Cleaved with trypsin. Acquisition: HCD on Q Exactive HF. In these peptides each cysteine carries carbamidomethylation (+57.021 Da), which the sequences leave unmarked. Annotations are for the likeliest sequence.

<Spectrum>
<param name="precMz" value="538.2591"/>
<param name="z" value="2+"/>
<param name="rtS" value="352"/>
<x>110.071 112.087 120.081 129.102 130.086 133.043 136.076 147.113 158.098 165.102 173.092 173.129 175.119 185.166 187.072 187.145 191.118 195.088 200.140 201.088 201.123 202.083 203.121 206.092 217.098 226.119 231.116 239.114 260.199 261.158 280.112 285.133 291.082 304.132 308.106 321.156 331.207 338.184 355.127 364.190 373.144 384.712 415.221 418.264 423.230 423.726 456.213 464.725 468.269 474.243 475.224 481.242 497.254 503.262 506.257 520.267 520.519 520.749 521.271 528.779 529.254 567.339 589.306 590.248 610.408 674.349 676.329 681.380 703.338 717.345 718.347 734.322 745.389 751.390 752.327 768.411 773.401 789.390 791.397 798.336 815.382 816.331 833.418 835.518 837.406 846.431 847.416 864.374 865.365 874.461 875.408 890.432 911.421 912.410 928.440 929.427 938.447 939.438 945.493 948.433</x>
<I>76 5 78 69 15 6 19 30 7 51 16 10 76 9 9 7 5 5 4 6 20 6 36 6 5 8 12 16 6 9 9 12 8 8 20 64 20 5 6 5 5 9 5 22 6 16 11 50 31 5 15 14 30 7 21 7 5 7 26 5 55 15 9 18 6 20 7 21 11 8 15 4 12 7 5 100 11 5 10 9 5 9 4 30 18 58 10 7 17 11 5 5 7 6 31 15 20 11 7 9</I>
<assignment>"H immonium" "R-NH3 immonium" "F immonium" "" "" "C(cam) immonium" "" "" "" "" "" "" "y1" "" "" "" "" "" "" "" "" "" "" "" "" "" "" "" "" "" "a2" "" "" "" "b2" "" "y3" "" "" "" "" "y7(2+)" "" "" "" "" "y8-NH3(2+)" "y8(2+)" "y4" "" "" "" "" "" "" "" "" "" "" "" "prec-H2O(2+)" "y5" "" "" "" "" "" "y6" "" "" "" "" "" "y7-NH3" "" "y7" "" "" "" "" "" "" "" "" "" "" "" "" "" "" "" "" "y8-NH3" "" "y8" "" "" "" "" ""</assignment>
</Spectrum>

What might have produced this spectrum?
FCSNVHGVR
Match confidence: secure

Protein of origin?
Thioredoxin domain-containing protein 5 (SMAX5B_001991, A0A2U9CW52), residues 139 to 147; the same sequence is also encoded elsewhere (other genes: 1).